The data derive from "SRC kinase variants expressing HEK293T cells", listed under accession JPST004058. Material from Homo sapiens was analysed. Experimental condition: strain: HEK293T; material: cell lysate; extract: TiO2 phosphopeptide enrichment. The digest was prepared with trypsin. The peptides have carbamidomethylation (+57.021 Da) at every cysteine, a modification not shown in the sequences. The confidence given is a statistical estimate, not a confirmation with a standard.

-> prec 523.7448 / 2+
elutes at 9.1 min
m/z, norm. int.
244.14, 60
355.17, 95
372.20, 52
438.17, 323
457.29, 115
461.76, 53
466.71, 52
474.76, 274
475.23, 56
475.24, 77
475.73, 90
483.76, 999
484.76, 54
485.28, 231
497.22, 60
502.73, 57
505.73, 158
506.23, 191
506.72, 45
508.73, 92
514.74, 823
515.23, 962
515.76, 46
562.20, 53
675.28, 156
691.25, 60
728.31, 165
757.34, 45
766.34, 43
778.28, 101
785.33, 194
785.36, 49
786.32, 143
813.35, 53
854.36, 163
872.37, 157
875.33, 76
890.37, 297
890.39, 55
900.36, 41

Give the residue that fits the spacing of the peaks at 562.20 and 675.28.
With a residue mass of 113.08, leucine or isoleucine (L/I) matches the gap of 113.08.

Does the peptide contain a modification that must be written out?
Yep: phosphorylation on Y5.

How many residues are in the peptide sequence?
Residue count: 8.

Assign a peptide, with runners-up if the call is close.
RSQIY[Phospho]GSR
Reliability: confident

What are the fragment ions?
- 244.14: b2
- 355.17: b3-NH3
- 372.20: b3
- 457.29: a4
- 474.76: precursor-H3PO4++
- 485.28: b4
- 514.74: precursor-H2O++
- 515.23: precursor-NH3++
- 562.20: y4
- 675.28: y5
- 728.31: b5
- 785.33: b6
- 786.32: y6-NH3
- 854.36: b7-H2O
- 872.37: b7
- 890.37: y7